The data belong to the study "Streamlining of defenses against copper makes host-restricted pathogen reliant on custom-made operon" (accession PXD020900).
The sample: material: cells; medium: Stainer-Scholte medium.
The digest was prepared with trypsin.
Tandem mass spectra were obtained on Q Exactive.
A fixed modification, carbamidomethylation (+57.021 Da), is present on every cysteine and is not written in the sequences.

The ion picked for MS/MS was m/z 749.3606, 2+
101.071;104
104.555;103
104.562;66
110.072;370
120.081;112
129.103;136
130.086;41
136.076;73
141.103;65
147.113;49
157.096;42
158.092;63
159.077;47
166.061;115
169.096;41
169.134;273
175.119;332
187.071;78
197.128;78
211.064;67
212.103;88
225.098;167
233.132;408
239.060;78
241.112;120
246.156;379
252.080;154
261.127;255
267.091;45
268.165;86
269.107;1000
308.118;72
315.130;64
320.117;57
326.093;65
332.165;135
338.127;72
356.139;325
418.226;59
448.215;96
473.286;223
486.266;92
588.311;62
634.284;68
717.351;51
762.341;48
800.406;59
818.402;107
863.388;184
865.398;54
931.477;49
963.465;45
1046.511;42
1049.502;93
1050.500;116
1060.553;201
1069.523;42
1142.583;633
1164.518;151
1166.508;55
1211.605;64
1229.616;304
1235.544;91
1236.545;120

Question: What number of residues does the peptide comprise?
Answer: Length: 13 residues.

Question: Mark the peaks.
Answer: imm. H at 110.07, y1-NH3 at 158.09, y1 at 175.12, internal PN at 212.10, internal HS at 225.10, a2 at 241.11, y2 at 246.16, b2 at 269.11, b3-H2O at 338.13, b3 at 356.14, y4 at 473.29, y5 at 588.31, y6 at 717.35, y7 at 818.40, y10 at 1142.58, y11-H2O at 1211.61, y11 at 1229.62, b11-NH3 at 1235.54, b11-NH3 isotope at 1236.55

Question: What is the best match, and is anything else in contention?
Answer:
1. MHSPNLTEDNIAR (prob. 99%)
Likely interfering peptide: M[Oxidation]LADSVTQADSDAR/2 at m/z 748.34, with b2 at 261.13, b3 at 332.17, y4 at 448.22, y6 at 634.28, y7 at 762.34, y8 at 863.39, y11 at 1164.52